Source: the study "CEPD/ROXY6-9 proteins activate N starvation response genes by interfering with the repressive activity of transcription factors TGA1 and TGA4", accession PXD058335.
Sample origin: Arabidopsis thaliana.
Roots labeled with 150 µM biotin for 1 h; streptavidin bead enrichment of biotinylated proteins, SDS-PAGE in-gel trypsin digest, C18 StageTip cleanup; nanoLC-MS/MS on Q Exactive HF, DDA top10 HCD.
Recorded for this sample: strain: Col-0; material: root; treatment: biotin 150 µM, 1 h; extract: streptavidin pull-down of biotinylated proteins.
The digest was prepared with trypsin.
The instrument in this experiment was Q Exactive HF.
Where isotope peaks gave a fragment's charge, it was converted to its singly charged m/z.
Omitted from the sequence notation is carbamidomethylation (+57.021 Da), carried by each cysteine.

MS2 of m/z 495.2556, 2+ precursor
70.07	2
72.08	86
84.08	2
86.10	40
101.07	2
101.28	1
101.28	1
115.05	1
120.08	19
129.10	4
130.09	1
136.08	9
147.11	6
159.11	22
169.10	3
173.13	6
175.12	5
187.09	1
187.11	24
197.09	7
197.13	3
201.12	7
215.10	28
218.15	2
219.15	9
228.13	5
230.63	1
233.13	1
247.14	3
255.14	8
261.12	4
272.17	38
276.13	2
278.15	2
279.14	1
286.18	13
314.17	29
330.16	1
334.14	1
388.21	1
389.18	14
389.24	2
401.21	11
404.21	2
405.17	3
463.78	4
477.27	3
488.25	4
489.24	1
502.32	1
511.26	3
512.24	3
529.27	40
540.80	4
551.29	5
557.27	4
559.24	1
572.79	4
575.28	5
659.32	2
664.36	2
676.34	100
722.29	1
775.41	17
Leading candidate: (fo)-SVVFQEPR
Confidence in the match: 0.85
Also possible: n/a
Precursor mass error: -1.2 ppm
Intensity explained: 71%
Bond coverage: 6 of 7
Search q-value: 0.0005
Measured neutral mass: 988.497 Da
Order not shown by the fragments: S1-V2
Fragment assignments:
175.12  y(1)
272.17  y(2)
401.21  y(3)
529.27  y(4)
676.34  y(5)
775.41  y(6)
388.21  y(6)^2
215.10  b(2)
314.17  b(3)
255.14  y(2)-17
511.26  y(4)-18
512.24  y(4)-17
659.32  y(5)-17
330.16  y(5)-17^2
197.09  b(2)-18
187.11  a(2)
286.18  a(3)
219.15  VF-28 internal
247.14  VF internal
405.17  FQE internal
70.07  imm(P)
72.08  imm(V)
101.07  imm(Q)
120.08  imm(F)